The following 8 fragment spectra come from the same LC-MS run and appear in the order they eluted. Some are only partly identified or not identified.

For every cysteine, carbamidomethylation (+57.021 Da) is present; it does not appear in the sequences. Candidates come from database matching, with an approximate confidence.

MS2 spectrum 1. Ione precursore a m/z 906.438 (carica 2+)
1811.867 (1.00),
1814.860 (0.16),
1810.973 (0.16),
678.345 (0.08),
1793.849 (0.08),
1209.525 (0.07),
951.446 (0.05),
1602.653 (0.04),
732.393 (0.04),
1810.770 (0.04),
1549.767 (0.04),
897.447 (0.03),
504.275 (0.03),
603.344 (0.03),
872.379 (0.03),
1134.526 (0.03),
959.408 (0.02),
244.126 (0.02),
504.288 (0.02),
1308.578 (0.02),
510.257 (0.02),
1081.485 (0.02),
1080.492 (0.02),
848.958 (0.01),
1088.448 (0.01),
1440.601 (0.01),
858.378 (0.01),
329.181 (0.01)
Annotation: 510.257 y4 | 678.345 y6 | 951.446 y9 | 1080.492 y10 | 1209.525 y11 | 1308.578 y12 | 1549.767 y14 | 504.288 b4 | 603.344 b5 | 732.393 b6 | 1134.526 b10 | 329.181 y3-H2O | 897.447 parent-H2O^2 | 1811.867 parent
Rank 1: FDKLVEEGTDPAYAEK
Assignment confidence: 0.90
Termini: one end was not made by the enzyme | Residues whose order the peaks leave open: F1-D2, K3-L4, G8-D10, P11-A12, Y13-K16

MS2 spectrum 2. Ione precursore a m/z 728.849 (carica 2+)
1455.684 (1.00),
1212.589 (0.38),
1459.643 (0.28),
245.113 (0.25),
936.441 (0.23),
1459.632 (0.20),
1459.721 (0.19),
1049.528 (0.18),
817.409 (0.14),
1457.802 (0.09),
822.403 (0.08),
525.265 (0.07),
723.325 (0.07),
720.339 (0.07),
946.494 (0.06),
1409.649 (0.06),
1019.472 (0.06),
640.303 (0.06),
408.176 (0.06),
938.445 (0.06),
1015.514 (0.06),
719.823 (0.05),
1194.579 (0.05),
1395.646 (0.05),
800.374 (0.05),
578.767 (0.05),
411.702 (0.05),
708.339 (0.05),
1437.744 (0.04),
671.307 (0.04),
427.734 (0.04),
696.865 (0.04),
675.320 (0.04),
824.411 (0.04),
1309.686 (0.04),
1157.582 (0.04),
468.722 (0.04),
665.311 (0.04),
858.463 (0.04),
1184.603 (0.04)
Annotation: 245.113 y2 | 408.176 y3 | 723.325 b7 | 822.403 b8 | 411.702 b8^2 | 936.441 b9 | 468.722 b9^2 | 1049.528 b10 | 525.265 b10^2 | 1212.589 b11 | 1194.579 b11-H2O | 720.339 parent-NH3^2
Rank 1: KTADGSYVNLYPE
Assignment confidence: 0.85
Lower-ranked matches: none of these (prob. 0.15)
Termini: one end was not made by the enzyme | Residues whose order the peaks leave open: K1-Y7, P12-E13

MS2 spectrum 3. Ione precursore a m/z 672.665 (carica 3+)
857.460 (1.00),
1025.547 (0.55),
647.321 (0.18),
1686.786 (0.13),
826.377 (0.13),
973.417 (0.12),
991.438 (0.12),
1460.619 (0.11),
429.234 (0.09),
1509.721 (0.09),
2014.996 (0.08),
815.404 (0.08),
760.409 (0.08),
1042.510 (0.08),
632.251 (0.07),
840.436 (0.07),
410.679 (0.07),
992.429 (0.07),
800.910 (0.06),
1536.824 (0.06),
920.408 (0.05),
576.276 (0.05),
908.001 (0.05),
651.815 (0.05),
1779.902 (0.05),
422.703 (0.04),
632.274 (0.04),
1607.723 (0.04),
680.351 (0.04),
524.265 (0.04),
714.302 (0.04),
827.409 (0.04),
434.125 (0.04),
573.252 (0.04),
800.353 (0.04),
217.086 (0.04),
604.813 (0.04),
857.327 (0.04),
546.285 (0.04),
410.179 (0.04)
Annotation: 647.321 y5 | 760.409 y6 | 857.460 y7 | 429.234 y7^2 | 1025.547 y9 | 800.910 y14^2 | 632.251 b6 | 991.438 b9 | 840.436 y7-NH3 | 1779.902 y16-CH4SO | 1686.786 b16-H2O
Rank 1: ATNETDVLM[+15.9949]PAPITYAHR
Assignment confidence: 0.90
Termini: one end was not made by the enzyme | Residues whose order the peaks leave open: A1-E4, T5-D6, V7-M9, P10-A11, T14-R18

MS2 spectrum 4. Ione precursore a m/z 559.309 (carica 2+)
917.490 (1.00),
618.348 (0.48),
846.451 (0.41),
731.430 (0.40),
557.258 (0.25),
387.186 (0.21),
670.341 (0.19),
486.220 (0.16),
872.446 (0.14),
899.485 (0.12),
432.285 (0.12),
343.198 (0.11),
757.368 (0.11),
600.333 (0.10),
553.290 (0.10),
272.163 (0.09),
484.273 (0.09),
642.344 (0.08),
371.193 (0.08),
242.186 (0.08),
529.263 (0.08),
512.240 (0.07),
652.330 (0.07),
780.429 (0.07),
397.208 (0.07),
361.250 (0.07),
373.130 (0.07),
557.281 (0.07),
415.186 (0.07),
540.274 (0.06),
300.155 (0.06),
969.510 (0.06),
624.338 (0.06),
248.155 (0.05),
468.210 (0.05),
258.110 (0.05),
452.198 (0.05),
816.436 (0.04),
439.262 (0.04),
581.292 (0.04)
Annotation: 361.250 y3 | 432.285 y4 | 618.348 y6 | 731.430 y7 | 846.451 y8 | 917.490 y9 | 272.163 b3 | 387.186 b4 | 757.368 b8 | 600.333 y6-H2O | 899.485 y9-H2O | 242.186 int LK | 258.110 int GEA | 300.155 int LAD | 371.193 int IGEA | 415.186 int DIGE
Rank 1: SLADIGEALKT
Assignment confidence: 0.99
Termini: one end was not made by the enzyme | Residues whose order the peaks leave open: S1-L2, G6-E7, L9-T11

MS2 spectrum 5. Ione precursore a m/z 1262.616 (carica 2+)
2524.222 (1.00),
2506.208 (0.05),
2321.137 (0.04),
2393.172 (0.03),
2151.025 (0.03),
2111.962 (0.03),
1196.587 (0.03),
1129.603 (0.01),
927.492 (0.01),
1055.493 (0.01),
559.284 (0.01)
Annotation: 559.284 y6 | 927.492 y10 | 1129.603 y12 | 2151.025 b22 | 2321.137 b24 | 1196.587 b25^2 | 2524.222 parent
Rank 1: TPGHPEVGYTAGVETTTGPLGQGIAN
Assignment confidence: 0.60
Lower-ranked matches: none of these (prob. 0.40)

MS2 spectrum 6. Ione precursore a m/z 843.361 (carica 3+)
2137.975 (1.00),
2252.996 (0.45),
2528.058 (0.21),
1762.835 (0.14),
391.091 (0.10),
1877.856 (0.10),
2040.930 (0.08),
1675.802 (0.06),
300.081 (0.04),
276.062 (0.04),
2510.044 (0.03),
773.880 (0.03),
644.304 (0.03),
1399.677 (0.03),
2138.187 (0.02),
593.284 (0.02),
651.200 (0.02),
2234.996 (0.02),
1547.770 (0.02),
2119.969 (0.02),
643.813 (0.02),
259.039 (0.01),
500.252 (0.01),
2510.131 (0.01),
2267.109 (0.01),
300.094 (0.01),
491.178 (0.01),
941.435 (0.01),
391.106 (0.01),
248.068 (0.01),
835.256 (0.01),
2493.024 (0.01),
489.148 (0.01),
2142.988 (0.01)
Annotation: 500.252 y8^2 | 593.284 y10^2 | 643.813 y11^2 | 1399.677 y12 | 773.880 y13^2 | 1675.802 y14 | 1762.835 y15 | 1877.856 y16 | 2040.930 y17 | 2137.975 y18 | 2252.996 y19 | 276.062 b2 | 391.091 b3 | 651.200 b5 | 2119.969 y18-H2O | 2234.996 y19-H2O | 835.256 b7-H2O | 248.068 a2 | 2528.058 parent | 491.178 int DPYD
Rank 1: DCDPYDSEFITGERTSEGFFR
Assignment confidence: 0.99
Termini: one end was not made by the enzyme | Residues whose order the peaks leave open: D1-C2, G12-E13, R14-R21

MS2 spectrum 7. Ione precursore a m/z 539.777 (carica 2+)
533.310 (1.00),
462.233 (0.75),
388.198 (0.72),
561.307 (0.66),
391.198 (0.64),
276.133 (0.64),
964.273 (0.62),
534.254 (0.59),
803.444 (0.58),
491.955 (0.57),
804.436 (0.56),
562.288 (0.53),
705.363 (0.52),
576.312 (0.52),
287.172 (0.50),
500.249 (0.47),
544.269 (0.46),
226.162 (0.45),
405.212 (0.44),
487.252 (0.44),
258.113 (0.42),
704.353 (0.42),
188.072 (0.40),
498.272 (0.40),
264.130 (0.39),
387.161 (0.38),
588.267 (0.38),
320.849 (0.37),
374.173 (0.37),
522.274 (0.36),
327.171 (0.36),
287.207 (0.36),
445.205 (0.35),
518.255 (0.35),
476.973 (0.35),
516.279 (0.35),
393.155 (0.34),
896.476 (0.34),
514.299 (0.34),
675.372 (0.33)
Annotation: no assignments
Rank 1: unidentified

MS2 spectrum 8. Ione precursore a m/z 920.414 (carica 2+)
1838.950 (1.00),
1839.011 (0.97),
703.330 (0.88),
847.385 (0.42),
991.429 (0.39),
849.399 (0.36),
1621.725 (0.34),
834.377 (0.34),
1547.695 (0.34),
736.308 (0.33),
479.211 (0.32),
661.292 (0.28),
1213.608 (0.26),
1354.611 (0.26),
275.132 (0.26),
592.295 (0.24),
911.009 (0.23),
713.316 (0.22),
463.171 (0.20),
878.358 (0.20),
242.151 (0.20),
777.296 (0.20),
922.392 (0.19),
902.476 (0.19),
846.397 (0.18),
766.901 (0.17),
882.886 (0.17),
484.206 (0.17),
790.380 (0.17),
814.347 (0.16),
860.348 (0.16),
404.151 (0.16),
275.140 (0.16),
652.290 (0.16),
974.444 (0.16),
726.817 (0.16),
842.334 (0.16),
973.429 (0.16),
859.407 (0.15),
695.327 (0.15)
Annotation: 275.132 y3 | 736.308 y7 | 849.399 y8 | 777.296 b7 | 878.358 b8 | 991.429 b9 | 814.347 b8-CH4SO | 860.348 b8-H2O | 973.429 b9-H2O | 1547.695 b14-H2O
Rank 1: SDLM[+15.9949]GEQTILCGMLQAG
Assignment confidence: 0.90
Termini: one end was not made by the enzyme | Residues whose order the peaks leave open: S1-Q7, C11-L14, Q15-G17

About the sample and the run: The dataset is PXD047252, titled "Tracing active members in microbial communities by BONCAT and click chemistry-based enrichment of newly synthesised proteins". The study's record names Saccharomyces cerevisiae and Escherichia coli str. K-12 substr. W3110. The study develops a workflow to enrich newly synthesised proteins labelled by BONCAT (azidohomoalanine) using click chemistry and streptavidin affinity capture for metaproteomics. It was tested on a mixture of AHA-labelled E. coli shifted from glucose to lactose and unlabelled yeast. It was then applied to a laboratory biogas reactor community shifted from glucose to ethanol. Conditions of this sample: extract: newly synthesised protein eluate (amino acid-blocked streptavidin beads). Proteins were subjected to digestion with trypsin. Instrument: Bruker Daltonics timsTOF series.